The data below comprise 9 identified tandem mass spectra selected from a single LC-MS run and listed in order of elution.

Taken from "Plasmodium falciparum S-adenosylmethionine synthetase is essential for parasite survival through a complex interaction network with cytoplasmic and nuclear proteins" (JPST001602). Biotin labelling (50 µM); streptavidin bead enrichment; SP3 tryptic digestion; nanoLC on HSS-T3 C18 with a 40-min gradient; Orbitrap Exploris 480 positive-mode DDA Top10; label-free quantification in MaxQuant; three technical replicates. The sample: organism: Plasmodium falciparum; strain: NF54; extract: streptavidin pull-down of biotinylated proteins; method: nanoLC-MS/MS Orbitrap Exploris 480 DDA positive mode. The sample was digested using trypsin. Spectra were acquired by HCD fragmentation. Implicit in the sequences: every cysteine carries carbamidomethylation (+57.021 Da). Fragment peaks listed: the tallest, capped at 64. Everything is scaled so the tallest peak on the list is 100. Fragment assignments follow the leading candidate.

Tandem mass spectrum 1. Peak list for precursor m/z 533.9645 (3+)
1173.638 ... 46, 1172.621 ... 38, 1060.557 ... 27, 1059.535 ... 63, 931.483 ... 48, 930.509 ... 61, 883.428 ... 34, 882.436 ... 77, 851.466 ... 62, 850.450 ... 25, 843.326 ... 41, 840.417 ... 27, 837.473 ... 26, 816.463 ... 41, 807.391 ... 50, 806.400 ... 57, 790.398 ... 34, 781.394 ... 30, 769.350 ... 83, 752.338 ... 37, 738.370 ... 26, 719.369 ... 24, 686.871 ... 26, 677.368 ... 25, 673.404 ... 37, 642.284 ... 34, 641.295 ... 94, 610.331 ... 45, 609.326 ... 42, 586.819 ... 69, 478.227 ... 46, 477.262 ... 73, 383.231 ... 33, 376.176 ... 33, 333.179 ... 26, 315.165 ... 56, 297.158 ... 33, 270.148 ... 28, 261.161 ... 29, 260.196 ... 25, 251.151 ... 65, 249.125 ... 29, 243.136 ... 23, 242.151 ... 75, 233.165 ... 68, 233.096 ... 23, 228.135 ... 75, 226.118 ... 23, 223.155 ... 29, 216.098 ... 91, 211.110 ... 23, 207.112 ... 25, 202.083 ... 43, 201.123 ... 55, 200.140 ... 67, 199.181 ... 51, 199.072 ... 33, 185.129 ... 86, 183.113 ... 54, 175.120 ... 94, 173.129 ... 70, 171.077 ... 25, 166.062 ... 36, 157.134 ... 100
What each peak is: b2 at 228.14; y10^2 at 586.82; a2 at 200.14; y9 at 1059.54; y8 at 930.51; b3 at 315.17; y10 at 1172.62; y6 at 673.40; b3-H2O at 297.16; b7-H2O at 781.39; y12^2 at 686.87; b2-NH3 at 211.11
Top hit: INSLLEEQNGLNKK
Confidence in the match: very likely
Not ruled out: none found
Explained intensity: 19%

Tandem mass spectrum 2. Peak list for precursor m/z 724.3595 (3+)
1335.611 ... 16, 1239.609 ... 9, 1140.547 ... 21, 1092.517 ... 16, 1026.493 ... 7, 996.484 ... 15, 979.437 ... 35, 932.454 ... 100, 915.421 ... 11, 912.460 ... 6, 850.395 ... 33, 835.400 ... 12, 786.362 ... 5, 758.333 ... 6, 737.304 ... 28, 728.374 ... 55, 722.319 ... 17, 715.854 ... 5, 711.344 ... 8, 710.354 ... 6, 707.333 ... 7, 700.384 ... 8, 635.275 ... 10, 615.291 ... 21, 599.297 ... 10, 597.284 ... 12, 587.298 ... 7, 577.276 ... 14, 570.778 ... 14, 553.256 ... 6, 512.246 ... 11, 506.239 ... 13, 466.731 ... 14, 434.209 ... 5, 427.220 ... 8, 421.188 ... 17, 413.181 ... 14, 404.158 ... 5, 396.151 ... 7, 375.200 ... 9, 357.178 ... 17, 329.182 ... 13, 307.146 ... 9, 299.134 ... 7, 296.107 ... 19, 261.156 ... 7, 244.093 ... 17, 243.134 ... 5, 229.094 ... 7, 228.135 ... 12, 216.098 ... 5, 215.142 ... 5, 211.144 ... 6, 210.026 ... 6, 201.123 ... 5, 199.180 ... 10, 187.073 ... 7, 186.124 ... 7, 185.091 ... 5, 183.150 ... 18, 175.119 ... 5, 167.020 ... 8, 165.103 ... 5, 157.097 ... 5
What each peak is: y8 at 932.45; b6 at 728.37; b10 at 1140.55; b5 at 615.29; internal IP-CO at 183.15; y6 at 722.32; y8^2 at 466.73; internal PSNN at 413.18; b10^2 at 570.78; y4 at 506.24; b5-H2O at 597.28; y7 at 835.40; b2 at 228.14; internal PSNNV at 512.25; y8-NH3 at 915.42; y5 at 635.28; b11 at 1239.61; y3 at 375.20; internal PLSE at 427.22; a6 at 700.38; b6-NH3 at 711.34; internal PSN at 299.13; y2 at 261.16; b9 at 1026.49; a5 at 587.30; internal NN at 229.09; b8 at 912.46; internal IP at 211.14; internal PS at 185.09; internal LS at 201.12; internal PS-CO at 157.10
Top hit: LNHSYIPSNNVPLSEMNNK
Confidence in the match: near certain
Not ruled out: none found
Explained intensity: 55%

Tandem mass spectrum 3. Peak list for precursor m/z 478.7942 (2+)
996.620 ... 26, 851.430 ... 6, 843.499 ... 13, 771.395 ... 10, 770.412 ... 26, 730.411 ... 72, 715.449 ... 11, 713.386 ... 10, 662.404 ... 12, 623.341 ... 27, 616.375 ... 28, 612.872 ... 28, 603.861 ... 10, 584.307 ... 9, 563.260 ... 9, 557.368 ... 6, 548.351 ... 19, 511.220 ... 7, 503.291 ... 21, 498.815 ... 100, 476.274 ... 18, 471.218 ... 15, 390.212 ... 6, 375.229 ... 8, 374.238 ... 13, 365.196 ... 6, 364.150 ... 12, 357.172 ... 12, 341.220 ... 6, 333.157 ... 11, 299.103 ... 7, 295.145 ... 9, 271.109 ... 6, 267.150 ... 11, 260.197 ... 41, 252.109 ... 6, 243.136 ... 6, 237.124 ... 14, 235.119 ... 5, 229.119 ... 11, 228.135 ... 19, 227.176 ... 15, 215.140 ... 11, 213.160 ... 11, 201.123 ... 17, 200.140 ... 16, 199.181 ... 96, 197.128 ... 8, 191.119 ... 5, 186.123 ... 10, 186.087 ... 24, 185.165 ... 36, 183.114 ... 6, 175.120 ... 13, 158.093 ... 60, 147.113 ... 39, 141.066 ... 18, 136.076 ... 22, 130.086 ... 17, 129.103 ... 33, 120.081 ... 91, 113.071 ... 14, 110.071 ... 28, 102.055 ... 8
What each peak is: a2 at 199.18; y6 at 730.41; y2 at 260.20; y1 at 147.11; y1-H2O at 129.10; y5 at 616.38; y4 at 503.29; y1-NH3 at 130.09; b2 at 227.18; internal NLEN at 471.22; y3 at 374.24; y7 at 843.50; y6-NH3 at 713.39; immonium E at 102.06; y4-H2O^2 at 243.14; b3 at 341.22
Top hit: LINLENIK
Confidence in the match: near certain
Not ruled out: none found
Explained intensity: 34%
Apparently also in the isolation window: NAFFTDIK (2+, m/z 478.25): b2 at 186.09; b3 at 333.16; y4 at 476.27; y5 at 623.34; y6 at 770.41

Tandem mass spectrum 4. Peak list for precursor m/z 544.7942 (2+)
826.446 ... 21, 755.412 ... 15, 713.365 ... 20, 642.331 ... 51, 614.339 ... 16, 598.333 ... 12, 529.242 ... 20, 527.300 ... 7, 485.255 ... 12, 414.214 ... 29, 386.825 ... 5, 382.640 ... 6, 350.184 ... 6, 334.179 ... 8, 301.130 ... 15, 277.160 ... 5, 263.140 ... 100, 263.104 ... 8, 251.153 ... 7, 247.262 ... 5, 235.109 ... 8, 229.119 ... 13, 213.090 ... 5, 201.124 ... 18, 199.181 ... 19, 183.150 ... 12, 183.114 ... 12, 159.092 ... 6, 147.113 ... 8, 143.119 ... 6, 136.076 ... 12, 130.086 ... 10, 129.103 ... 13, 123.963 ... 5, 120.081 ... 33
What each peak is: b2 at 263.14; immonium F at 120.08; y7 at 826.45; y6 at 755.41; y1-H2O at 129.10; immonium Y at 136.08; y1-NH3 at 130.09; b3 at 334.18; y1 at 147.11
Top hit: YVAYFAQVK
Confidence in the match: very likely
Not ruled out: none found
Explained intensity: 40%

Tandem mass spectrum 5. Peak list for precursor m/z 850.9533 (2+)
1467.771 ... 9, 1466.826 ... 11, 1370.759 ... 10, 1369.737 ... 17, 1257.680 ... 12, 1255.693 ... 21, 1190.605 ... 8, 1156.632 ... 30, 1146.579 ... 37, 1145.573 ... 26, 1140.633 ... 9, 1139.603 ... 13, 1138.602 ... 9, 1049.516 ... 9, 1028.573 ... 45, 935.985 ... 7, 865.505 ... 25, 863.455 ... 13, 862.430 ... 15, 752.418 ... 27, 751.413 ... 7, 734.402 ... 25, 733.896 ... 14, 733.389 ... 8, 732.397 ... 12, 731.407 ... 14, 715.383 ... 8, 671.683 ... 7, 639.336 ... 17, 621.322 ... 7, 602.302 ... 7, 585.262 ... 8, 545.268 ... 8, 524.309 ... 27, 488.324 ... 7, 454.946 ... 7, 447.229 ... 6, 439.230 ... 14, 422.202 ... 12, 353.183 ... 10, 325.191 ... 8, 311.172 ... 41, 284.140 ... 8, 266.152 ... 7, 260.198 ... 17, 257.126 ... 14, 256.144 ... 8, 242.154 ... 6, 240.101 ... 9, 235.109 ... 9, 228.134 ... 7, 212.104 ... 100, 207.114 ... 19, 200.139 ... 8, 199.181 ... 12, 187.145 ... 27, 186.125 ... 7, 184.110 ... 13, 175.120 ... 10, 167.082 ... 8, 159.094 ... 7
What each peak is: y8 at 1028.57; internal PNV at 311.17; y9 at 1156.63; y4 at 524.31; y6 at 752.42; y6-H2O at 734.40; y7 at 865.51; y10 at 1255.69; a2 at 207.11; y2 at 260.20; y5 at 639.34; y11 at 1369.74; y12^2 at 733.90; internal PNVQ at 439.23; y9-NH3 at 1139.60; b2 at 235.11; y9-H2O at 1138.60; internal PNVQYL at 715.38; b5 at 545.27; y5-H2O at 621.32
Top hit: YAPNVQYLLDTYIK
Confidence in the match: near certain
Not ruled out: none found
Explained intensity: 43%

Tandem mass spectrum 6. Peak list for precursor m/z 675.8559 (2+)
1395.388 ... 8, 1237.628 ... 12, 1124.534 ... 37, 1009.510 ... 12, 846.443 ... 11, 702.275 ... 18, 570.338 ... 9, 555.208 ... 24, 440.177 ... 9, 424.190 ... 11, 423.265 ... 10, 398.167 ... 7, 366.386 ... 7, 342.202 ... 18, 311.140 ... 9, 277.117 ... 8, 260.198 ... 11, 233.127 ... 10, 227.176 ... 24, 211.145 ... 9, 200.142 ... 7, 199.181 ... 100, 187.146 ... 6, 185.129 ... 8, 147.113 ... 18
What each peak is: a2 at 199.18; y8 at 1124.53; internal DYFE at 555.21; b2 at 227.18; b3 at 342.20; y1 at 147.11; y7 at 1009.51; y9 at 1237.63; internal FEF at 424.19; y6 at 846.44; y2 at 260.20; y3 at 423.27; y4 at 570.34; internal YF at 311.14; internal FE at 277.12
Top hit: LLDYFEFYIK
Confidence in the match: near certain
Not ruled out: none found
Explained intensity: 78%

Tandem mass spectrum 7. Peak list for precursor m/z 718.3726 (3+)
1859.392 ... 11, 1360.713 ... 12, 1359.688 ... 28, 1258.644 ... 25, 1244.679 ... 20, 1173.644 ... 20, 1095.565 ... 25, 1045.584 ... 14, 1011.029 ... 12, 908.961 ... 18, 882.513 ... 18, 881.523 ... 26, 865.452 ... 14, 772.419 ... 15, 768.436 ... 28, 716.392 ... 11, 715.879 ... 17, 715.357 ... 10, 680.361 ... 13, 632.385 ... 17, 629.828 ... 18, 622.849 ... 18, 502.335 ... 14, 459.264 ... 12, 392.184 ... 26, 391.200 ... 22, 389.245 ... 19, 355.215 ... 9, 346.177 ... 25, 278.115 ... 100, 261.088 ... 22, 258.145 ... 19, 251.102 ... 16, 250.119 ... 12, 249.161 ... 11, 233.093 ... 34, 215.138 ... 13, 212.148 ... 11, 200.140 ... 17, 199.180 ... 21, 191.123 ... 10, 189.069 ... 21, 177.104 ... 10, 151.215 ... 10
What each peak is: b2 at 278.12; internal LDY at 392.18; y10 at 1258.64; b2-NH3 at 261.09; b3 at 391.20; y3 at 389.25; y2-H2O at 258.15; y10^2 at 629.83; y4 at 502.34; a2 at 250.12
Top hit: YNLLDYIYNNHDILLEK
Confidence in the match: very likely
Not ruled out: none found
Explained intensity: 33%

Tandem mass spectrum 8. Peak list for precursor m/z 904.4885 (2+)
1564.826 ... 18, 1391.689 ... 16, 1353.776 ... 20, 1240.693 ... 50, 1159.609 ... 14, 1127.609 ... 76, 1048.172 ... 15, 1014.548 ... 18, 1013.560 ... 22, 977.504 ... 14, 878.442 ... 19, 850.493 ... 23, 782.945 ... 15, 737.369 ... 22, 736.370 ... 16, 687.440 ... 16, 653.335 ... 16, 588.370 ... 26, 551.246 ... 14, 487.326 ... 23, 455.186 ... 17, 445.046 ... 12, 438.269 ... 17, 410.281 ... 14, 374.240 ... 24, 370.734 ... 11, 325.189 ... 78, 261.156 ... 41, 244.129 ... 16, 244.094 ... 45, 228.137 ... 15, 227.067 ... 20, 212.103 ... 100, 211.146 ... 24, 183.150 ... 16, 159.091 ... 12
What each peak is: internal PN at 212.10; internal PNL at 325.19; y9 at 1127.61; y10 at 1240.69; b2 at 244.09; y2 at 261.16; y5 at 588.37; y3 at 374.24; y4 at 487.33; y7 at 850.49; y8 at 1013.56; b2-NH3 at 227.07; y11 at 1353.78; b4 at 455.19; internal PNLI at 438.27; y6 at 687.44; y2-NH3 at 244.13; y13^2 at 782.95; b5-NH3 at 551.25
Top hit: DQPNLINYYVTLINK
Confidence in the match: near certain
Not ruled out: none found
Explained intensity: 70%

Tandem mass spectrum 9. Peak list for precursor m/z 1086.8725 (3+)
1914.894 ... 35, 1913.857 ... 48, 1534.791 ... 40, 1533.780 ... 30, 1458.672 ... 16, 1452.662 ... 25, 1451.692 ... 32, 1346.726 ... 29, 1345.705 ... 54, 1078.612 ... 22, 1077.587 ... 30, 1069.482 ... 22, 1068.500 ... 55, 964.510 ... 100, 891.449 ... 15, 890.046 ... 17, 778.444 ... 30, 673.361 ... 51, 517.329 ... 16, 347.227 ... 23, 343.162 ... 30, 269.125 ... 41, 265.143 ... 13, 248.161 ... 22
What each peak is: y10 at 964.51; y14 at 1345.71; y14^2 at 673.36; b16 at 1913.86; internal PGN at 269.13; b12 at 1451.69; y11 at 1077.59; b3 at 343.16; y8 at 778.44; y3 at 347.23; y2 at 248.16; y5 at 517.33
Top hit: DLNINLFHPEEEIFSDPGNIGEGGFGIVTK
Confidence in the match: very likely
Not ruled out: none found
Explained intensity: 60%